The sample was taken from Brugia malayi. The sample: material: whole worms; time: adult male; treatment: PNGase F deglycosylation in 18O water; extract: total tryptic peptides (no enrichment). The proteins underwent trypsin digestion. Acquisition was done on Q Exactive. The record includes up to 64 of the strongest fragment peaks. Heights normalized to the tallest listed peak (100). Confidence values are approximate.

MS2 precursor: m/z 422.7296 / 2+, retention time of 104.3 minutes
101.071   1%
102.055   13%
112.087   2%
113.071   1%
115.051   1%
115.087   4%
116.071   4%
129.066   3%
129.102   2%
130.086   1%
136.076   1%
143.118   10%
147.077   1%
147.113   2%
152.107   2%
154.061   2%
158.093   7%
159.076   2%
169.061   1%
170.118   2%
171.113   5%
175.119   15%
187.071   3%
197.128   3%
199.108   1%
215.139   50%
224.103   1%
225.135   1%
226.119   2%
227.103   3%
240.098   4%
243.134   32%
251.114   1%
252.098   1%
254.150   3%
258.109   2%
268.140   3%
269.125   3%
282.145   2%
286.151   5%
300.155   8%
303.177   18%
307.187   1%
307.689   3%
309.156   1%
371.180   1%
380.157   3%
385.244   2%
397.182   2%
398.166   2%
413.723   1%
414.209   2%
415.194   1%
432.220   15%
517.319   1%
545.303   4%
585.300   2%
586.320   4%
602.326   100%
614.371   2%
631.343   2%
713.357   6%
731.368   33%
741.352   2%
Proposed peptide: LEGIEQR
Confidence: 0.99
Molecular formula: C35H61N11O13 | Share of listed intensity explained: 82% | Bond coverage: 6 of 6 | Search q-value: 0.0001
Peak assignments:
* 175.119 = y1 +R
* 303.177 = y2 +Q
* 432.220 = y3 +E
* 545.303 = y4 +I
* 602.326 = y5 +G
* 731.368 = y6 +E
* 243.134 = b2 +LE
* 300.155 = b3 +G
* 158.093 = y1-NH3
* 286.151 = y2-NH3
* 414.209 = y3-H2O
* 415.194 = y3-NH3
* 585.300 = y5-NH3
* 713.357 = y6-H2O
* 282.145 = b3-H2O
* 215.139 = a2
* 413.723 = parent-H2O²⁺
* 143.118 = int. GI-CO
* 159.076 = int. EG-CO
* 169.061 = int. EG-H2O
* 171.113 = int. GI
* 187.071 = int. EG
* 240.098 = int. EQ-H2O
* 258.109 = int. EQ
* 101.071 = Q immonium
* 102.055 = E immonium
* 112.087 = R-NH3 immonium